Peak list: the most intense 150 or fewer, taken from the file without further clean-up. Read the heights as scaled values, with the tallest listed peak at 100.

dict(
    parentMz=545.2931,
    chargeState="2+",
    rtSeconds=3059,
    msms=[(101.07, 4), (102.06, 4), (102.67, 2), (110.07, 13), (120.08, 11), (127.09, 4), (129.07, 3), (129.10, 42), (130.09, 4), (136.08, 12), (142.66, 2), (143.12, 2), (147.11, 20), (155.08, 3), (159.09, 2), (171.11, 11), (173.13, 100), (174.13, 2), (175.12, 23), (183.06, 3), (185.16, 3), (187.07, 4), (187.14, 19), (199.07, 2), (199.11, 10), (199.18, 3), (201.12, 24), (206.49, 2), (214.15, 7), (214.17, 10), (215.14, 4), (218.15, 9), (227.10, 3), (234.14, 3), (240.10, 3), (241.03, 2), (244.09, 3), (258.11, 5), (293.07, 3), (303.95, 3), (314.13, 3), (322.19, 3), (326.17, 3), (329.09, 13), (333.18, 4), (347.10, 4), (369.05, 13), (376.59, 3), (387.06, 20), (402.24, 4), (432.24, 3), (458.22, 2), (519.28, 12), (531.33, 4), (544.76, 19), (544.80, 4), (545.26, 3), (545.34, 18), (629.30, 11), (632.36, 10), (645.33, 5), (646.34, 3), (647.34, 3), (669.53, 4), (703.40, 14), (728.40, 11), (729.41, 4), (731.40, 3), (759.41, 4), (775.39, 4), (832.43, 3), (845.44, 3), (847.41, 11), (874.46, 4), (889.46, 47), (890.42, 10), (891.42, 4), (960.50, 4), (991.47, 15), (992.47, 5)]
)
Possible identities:
1. SLGEALSVDAK, probability 0.99
PTMs: none | Calculated monoisotopic mass: 1088.5714 Da | Share of listed intensity explained: 44% | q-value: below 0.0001 | Species: Mus musculus | Measured neutral mass: 1088.572 Da | Residues the ladder does not order: S1-L2
Interpreted peaks: a2 (173.13) | y9 (889.46) | y1-H2O (129.10) | b2 (201.12) | y1 (147.11) | y7 (703.40) | y5 (519.28) | y6 (632.36) | y2 (218.15) | int GEA (258.11) | y3 (333.18) | immonium E (102.06) | y1-NH3 (130.09) | y8 (832.43) | y4 (432.24) | int GEA-H2O (240.10) | b5 (458.22) | a2 iso1 (174.13)

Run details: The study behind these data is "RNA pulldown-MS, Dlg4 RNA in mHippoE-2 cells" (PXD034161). The sample derives from Mus musculus. Sample conditions: strain: mHippoE-2; material: hippocampal cell line lysate; extract: RNA pulldown, streptavidin-agarose, biotin elution. Proteolysis: trypsin. Spectra were acquired on Q Exactive HF.